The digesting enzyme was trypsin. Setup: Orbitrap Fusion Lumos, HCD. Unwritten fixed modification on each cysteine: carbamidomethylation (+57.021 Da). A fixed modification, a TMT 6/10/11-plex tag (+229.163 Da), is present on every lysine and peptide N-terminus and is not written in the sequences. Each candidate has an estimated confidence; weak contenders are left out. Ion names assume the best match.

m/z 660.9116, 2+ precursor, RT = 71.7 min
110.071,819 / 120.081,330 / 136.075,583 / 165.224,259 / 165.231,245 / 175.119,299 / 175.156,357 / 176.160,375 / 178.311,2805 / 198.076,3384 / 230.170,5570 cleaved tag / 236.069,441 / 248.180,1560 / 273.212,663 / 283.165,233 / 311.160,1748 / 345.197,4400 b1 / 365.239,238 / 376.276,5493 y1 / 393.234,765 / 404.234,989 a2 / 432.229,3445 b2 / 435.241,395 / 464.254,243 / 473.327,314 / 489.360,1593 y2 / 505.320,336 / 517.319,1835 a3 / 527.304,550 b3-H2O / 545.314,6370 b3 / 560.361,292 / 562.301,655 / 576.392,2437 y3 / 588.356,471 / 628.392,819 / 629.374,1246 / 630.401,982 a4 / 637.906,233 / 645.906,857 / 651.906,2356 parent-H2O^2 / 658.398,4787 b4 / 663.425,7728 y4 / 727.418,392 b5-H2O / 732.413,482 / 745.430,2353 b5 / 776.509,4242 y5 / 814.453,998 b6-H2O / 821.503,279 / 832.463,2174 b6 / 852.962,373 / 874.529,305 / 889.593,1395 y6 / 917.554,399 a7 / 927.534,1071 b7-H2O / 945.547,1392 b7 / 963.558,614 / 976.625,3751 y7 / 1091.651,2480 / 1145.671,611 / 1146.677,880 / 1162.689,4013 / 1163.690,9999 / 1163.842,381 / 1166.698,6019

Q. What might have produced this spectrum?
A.
#1 DSLISSLK	near certain